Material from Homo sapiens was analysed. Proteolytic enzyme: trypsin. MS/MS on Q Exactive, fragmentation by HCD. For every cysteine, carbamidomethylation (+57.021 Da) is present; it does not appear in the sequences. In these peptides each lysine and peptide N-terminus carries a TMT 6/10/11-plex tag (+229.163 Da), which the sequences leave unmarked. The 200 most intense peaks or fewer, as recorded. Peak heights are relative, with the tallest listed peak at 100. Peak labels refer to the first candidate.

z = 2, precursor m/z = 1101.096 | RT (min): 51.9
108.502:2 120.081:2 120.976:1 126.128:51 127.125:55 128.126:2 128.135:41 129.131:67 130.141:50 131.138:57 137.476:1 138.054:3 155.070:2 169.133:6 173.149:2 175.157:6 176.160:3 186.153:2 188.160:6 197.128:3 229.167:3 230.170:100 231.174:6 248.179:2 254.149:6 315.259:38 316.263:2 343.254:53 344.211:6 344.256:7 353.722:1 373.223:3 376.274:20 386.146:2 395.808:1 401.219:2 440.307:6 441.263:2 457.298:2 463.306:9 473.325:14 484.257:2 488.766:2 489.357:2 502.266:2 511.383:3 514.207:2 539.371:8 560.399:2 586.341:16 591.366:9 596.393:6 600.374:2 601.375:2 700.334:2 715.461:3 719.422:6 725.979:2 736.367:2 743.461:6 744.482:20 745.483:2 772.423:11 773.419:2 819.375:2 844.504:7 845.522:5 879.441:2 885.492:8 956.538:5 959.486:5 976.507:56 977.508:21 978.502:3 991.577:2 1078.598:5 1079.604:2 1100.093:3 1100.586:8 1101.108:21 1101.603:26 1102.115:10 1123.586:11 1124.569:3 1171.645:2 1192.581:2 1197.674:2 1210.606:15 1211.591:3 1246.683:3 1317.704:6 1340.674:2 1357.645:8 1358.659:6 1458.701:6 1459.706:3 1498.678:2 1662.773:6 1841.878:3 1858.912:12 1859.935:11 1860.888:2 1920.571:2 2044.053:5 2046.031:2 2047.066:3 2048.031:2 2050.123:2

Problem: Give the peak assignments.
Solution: 230.170 tag ion, 129.131 reporter, 131.138 reporter, 976.507 y6, 127.125 reporter, 343.254 b1, 126.128 reporter, 130.141 reporter, 128.135 reporter, 315.259 a1, 977.508 y6+i, 376.274 y1, 1210.606 y8, 1858.912 y14, 1123.586 y7, 591.366 y3, 463.306 y2, 539.371 b3, 1357.645 y9, 844.504 b6, 344.256 b1+i, 596.393 b4, 719.422 y4, 743.461 b5, 1458.701 y10, 169.133 PV-CO internal, 440.307 b2, 254.149 PVG internal, 231.174 tag ion+i, 1358.659 y9+i, 1078.598 b8, 959.486 y6-NH3, 1841.878 y14-NH3, 197.128 PV internal, 1459.706 y10+i, 511.383 a3, 991.577 b7, 128.126 reporter, 120.081 imm F, 1079.604 b8+i, 879.441 y5, 386.146 PCQ internal, 514.207 PCQQ internal, 401.219 PVGF internal, 1340.674 y9-NH3, 1192.581 y8-H2O, 316.263 a1+i, 502.266 PVGFT internal

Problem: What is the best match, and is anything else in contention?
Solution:
1. LPVGFTFSFPCQQSK: 0.99

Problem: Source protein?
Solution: Hexokinase-1 (HK1, P19367), residues 148 to 162.